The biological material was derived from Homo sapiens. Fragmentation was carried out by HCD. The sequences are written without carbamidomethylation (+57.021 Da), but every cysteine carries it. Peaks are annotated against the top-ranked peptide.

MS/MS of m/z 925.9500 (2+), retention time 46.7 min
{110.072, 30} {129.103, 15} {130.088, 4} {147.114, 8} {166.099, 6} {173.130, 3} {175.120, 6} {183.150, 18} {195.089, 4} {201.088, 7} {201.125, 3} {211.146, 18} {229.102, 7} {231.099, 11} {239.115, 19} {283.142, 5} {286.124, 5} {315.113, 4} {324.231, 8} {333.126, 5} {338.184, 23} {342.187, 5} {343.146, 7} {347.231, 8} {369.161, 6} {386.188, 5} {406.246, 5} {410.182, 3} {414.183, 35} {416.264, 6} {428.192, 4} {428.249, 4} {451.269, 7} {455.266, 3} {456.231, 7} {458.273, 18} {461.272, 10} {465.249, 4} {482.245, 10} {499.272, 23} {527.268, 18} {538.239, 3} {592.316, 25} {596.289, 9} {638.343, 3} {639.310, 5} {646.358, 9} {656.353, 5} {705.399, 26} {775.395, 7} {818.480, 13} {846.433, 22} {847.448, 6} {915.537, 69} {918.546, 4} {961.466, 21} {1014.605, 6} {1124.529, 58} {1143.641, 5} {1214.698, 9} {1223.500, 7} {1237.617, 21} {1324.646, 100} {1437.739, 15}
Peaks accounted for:
| m/z | ion |
|---|---|
| 175.12 | y1 +R |
| 416.26 | y3 +QL |
| 646.36 | y5 +TE |
| 775.40 | y6 +E |
| 846.43 | y7 +A |
| 961.47 | y8 +D |
| 1124.53 | y9 +Y |
| 1237.62 | y10 +I |
| 1324.65 | y11 +S |
| 1437.74 | y12 +I |
| 283.14 | b4 |
| 414.18 | b5 +M |
| 527.27 | b6 +I |
| 596.29 | b7-H2O |
| 386.19 | a5 |
| 499.27 | a6 |
| 286.12 | GPM internal |
| 342.19 | PMI internal |
| 343.15 | GGPM internal |
Suggested sequence: AGGPMISIYDAETEQLR
Assignment confidence: strong, 90%
Calculated monoisotopic mass: 1849.8880 Da
Precursor mass error: -1.4 ppm
Precursor neutral mass: 1849.885 Da
Residues the ladder does not order: A1-P4, T13-E14, Q15-L16